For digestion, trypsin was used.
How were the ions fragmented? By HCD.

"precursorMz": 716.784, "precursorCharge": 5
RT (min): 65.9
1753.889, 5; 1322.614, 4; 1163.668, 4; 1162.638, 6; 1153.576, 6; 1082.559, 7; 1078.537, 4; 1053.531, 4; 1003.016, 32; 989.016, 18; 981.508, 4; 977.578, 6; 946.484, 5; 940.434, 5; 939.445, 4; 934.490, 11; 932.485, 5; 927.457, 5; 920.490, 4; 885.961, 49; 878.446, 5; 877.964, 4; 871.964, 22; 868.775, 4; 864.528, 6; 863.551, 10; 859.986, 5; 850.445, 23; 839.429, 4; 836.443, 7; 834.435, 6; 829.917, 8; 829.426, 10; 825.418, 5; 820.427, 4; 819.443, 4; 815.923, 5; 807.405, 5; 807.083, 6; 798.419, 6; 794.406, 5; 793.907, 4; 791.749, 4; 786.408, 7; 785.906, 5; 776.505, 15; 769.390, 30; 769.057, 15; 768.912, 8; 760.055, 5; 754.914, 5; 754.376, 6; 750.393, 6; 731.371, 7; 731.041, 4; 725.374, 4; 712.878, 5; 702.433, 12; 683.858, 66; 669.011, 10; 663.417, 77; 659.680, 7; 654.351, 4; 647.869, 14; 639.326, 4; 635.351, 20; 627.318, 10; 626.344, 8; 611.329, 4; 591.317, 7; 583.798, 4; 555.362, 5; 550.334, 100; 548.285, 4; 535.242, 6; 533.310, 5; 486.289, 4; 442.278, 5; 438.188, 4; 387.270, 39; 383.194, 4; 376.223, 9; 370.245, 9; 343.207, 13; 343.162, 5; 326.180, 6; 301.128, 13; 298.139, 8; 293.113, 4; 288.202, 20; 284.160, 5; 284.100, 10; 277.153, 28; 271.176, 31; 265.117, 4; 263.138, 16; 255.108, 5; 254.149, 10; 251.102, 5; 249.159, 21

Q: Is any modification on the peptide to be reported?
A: The answer is yes: deamidation on N11.

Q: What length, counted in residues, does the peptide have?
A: It contains 30 residues.

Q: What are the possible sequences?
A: LSAEYVRLYRN(deam)GIYAPHWNINANSLLYVIR, 0.98

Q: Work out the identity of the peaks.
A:
- internal LY-CO, 249.16
- b3-H2O, 254.15
- internal YV, 263.14
- internal EY-CO, 265.12
- y2-NH3, 271.18
- internal LY, 277.15
- y2, 288.20
- internal EY, 293.11
- internal WN, 301.13
- y3-NH3, 370.25
- internal LYV, 376.22
- b4-H2O, 383.19
- y3, 387.27
- internal HWN, 438.19
- y4-NH3, 533.31
- internal PHWN, 535.24
- internal EYVR, 548.29
- y4, 550.33
- b10^2, 626.34
- y5, 663.42
- b17^3, 669.01
- b11^2, 683.86
- b18^3, 731.04
- b18^3 M+1, 731.37
- b13^2, 768.91
- b19^3, 769.06
- b19^3 M+1, 769.39
- y6, 776.51
- b7, 819.44
- b14^2, 850.45
- b15^2, 885.96
- y16-NH3^2, 932.49
- b16^2, 934.49
- y8, 977.58
- b17^2, 1003.02
- b15-NH3, 1753.89

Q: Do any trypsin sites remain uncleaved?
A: The peptide has 2, after R7 and R10.

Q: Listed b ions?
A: b7, b10, b11, b13, b14, b15, b16, b17, b18 and b19.

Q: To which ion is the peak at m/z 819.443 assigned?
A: m/z 819.443 is b7: the first 7 residues (LSAEYVR), charge 1+.

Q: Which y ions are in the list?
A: y2, y3, y4, y5, y6 and y8.